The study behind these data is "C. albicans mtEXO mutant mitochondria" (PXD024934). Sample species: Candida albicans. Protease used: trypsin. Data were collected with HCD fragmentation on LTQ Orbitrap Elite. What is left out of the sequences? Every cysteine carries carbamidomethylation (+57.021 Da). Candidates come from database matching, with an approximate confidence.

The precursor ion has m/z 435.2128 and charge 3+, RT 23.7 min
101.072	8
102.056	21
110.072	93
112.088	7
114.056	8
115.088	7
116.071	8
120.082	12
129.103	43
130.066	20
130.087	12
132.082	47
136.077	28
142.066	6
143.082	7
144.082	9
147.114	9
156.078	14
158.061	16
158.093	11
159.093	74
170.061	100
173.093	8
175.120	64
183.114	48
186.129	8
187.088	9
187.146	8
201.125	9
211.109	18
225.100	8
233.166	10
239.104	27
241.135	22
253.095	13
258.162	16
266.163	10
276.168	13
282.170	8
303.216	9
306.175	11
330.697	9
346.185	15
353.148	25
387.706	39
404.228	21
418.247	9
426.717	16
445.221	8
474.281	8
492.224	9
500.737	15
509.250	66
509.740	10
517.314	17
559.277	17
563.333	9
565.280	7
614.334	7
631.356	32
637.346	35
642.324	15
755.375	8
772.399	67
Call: WVEDHKGNRY
Match probability: 0.99
Modified residues: none
Protein match: Uncharacterized protein (CAALFM_C107920WA, A0A1D8PE82)
Residues whose order the peaks leave open: G7-Y10
Annotation:
imm. H: 110.072
imm. W: 159.093
y(4): 509.250
y(6)(2+): 387.706
y(5): 637.346
imm. Y: 136.077
imm. E: 102.056
y(9)(2+): 559.277
a(2): 258.162
y(8)-H2O(2+): 500.737
y(8)(2+): 509.740
y(4)-NH3: 492.224
y(7)(2+): 445.221
imm. R-NH3: 112.088